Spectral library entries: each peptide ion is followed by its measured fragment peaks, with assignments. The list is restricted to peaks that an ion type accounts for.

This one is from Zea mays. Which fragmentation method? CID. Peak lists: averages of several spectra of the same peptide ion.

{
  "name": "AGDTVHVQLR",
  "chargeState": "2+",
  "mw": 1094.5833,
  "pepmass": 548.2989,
  "peaks": {"244.090": [56, "b3"], "288.198": [33, "y2"], "326.692": [37, "y5^2+"], "327.122": [45, "b4-H2O"], "338.175": [28, "internal TVH"], "345.135": [185, "b4"], "365.191": [33, "internal HVQ"], "376.228": [71, "y6^2+"], "399.230": [81, "y3-NH3"], "416.255": [197, "y3"], "417.253": [27, "y3 M+1"], "426.192": [58, "b5-H2O"], "437.248": [25, "internal TVHV"], "478.273": [25, "internal HVQL"], "484.257": [34, "y8^2+"], "512.773": [134, "y9^2+"], "513.266": [25, "y9^2+ M+1"], "515.320": [222, "y4"], "516.315": [136, "y4 M+1"], "539.286": [186, "precursor-H2O^2+"], "553.260": [96, "a6"], "563.242": [35, "b6-H2O"], "581.261": [175, "b6"], "635.346": [60, "y5-NH3"], "652.380": [1000, "y5"], "680.329": [58, "b7"], "751.445": [237, "y6"], "808.384": [37, "b8"], "852.495": [53, "y7"], "921.471": [36, "b9"], "950.478": [36, "y8-NH3"], "967.515": [102, "y8"], "1024.531": [27, "y9"]}
}
Confidence: high, 99%

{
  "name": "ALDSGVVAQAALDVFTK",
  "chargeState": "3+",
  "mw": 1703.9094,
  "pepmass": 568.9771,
  "peaks": {"300.150": [209, "b3"], "359.148": [264, "internal DSGV"], "395.221": [397, "y3"], "444.202": [178, "b5"], "494.289": [294, "y4"], "515.273": [218, "a6"], "543.268": [677, "b6"], "609.315": [763, "y5"], "624.325": [180, "b7-H2O"], "642.336": [422, "b7"], "713.372": [239, "b8"], "722.398": [847, "y6"], "793.435": [999, "y7"], "864.471": [1000, "y8"], "975.499": [321, "y9-NH3"], "992.525": [316, "y9"], "1063.563": [368, "y10"], "1162.632": [154, "y11"]}
}
Confidence: high, 99%